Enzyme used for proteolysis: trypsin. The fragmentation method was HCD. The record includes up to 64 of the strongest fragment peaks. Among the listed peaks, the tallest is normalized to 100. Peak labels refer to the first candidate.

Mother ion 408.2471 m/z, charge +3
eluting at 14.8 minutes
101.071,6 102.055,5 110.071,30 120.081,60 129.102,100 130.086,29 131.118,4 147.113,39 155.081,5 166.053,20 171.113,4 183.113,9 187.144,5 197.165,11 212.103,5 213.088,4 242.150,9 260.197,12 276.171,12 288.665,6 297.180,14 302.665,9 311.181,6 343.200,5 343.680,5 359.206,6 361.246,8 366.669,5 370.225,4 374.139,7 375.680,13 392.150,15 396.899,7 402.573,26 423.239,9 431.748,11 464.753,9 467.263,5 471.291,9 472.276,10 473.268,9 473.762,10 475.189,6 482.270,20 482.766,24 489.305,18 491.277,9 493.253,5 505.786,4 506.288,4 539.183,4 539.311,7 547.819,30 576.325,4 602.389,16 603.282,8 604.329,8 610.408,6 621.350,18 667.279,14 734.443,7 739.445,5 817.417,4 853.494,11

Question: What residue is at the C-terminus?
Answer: That is lysine (K).

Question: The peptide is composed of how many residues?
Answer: It has 10 residues.

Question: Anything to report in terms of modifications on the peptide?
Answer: Modifications to report: none.

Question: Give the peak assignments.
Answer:
  147.113 y1 +K
  260.197 y2 +L
  361.246 y3 +T
  489.305 y4 +Q
  602.389 y5 +I
  739.445 y6 +H
  370.225 y6++
  853.494 y7 +N
  491.277 y8++ +Q
  547.819 y9++ +I
  621.350 b5
  311.181 b5++
  734.443 b6 +I
  431.748 b7++ +Q
  482.270 b8++ +T
  129.102 y1-H2O
  130.086 y1-NH3
  471.291 y4-H2O
  472.276 y4-NH3
  482.766 y8-NH3++
  539.311 y9-NH3++
  467.263 b4-NH3
  604.329 b5-NH3
  302.665 b5-NH3++
  359.206 b6-NH3++
  423.239 b7-NH3++
  473.268 b8-H2O++
  473.762 b8-NH3++
  402.573 precursor-NH3+++
  242.150 int(IQ)
  343.200 int(IQT)
  493.253 int(IQNH)
  101.071 imm(Q)
  110.071 imm(H)

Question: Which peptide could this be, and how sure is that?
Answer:
1) KIQNHIQTLK - firm

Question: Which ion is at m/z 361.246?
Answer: At m/z 361.246: y3, corresponding to the last 3 residues (TLK), charge 1+.

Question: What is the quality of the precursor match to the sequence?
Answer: theoretical_mz=408.2471; error=+0.1 ppm.